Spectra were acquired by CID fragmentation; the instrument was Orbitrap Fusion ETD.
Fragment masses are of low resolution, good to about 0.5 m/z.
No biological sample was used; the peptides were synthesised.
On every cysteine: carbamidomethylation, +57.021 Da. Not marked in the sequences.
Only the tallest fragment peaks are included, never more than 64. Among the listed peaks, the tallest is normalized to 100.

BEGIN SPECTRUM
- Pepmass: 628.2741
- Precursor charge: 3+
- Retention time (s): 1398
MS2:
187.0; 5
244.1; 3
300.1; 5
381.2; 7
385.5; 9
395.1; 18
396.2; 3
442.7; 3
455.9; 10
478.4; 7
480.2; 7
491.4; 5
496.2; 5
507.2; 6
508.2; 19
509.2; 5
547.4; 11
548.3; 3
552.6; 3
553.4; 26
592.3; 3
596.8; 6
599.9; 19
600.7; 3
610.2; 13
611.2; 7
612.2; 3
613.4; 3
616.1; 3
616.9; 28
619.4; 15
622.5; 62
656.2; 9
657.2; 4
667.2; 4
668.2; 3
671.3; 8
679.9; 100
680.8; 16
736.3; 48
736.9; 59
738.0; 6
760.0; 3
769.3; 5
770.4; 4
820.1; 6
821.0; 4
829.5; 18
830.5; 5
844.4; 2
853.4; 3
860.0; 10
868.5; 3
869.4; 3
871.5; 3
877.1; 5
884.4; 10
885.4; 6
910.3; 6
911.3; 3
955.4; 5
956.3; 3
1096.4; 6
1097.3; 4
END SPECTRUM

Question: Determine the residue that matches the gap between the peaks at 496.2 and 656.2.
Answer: The spacing of 160.0 matches cysteine (C) with carbamidomethylation, whose residue mass is 160.0.

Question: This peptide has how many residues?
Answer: Number of residues: 16.

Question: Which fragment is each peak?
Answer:
381.2: y3
496.2: y4
656.2: y5
769.3: y6
385.5: y6^2
884.4: y7
955.4: y8
599.9: y10^2
679.9: y11^2
736.3: y12^2
829.5: y14^2
553.4: y14^3
547.4: y14-H2O^3
395.1: b4-NH3
507.2: b5-H2O
508.2: b5-NH3
667.2: b6-H2O
455.9: b8-H2O^2
860.0: b15-H2O^2
622.5: prec-H2O^3
396.2: b4-NH3 iso1
509.2: b5-NH3 iso1
657.2: y5 iso1
885.4: y7 iso1
956.3: y8 iso1

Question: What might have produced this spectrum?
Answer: QPGEICNEADLCDPHK, probability 0.99

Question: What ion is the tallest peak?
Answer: The peak at m/z 679.9 belongs to y11^2, i.e. the last 11 residues (CNEADLCDPHK), charge 2+.

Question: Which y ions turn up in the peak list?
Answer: y3, y4, y5, y6, y7, y8, y10, y11, y12 and y14.